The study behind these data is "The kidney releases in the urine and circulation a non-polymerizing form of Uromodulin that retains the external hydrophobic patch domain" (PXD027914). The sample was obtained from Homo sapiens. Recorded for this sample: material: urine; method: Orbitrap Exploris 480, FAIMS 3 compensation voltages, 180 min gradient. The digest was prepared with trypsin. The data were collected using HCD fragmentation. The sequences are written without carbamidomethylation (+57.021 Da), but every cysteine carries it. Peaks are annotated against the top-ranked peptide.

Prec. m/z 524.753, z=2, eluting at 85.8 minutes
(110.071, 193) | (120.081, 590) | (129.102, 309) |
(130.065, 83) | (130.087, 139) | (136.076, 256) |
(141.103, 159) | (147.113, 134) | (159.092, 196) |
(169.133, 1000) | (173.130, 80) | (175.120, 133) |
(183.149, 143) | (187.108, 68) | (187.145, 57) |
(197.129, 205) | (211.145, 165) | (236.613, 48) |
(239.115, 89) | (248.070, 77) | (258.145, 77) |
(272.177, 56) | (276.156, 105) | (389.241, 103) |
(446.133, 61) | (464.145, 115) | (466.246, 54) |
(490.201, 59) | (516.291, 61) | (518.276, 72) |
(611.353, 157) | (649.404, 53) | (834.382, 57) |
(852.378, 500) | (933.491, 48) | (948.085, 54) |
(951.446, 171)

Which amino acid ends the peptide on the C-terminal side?
K, that is, lysine.

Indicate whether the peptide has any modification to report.
None to report.

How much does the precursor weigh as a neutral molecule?
1047.491 Da [(m/z − 1.00728) × 2].

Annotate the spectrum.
[(129.10, "y_1-H2O"), (130.09, "y_1-NH3"), (147.11, "y_1"), (169.13, "a_2"), (187.11, "int. VS"), (197.13, "b_2"), (248.07, "int. SC"), (258.15, "y_2-H2O"), (276.16, "y_2"), (389.24, "y_3"), (464.15, "int. SCSE"), (490.20, "int. CSEL"), (852.38, "y_7"), (951.45, "y_8")]

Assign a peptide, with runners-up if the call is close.
PVSCSELEK
Conf.: 99%
Next best: none

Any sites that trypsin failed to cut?
There are none.